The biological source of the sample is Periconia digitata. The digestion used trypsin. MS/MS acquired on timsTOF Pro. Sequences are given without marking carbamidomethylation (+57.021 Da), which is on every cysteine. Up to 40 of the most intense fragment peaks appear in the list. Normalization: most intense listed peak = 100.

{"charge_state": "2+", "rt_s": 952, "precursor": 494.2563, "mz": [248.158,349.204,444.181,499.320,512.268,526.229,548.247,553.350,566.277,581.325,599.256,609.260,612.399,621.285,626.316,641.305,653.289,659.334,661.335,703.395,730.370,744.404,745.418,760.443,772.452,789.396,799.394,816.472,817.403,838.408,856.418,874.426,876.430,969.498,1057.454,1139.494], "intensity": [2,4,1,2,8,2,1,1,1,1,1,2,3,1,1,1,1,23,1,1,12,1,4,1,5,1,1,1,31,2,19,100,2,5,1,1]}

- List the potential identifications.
  1) IGSAFYTTK	0.99

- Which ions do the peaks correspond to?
  248.158 (y2), 349.204 (y3), 512.268 (y4), 659.334 (y5), 730.370 (y6), 799.394 (y7-H2O), 817.403 (y7), 856.418 (y8-H2O), 874.426 (y8)

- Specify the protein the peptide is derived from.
  asparaginase (PDIGIT_LOCUS1742, A0A9W4U5G2), residues 199 to 207.

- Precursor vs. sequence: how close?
  Computed m/z 494.2609, giving -9.4 ppm error.

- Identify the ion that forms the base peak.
  m/z 874.426 corresponds to y8, i.e. the last 8 residues (GSAFYTTK), charge 1+.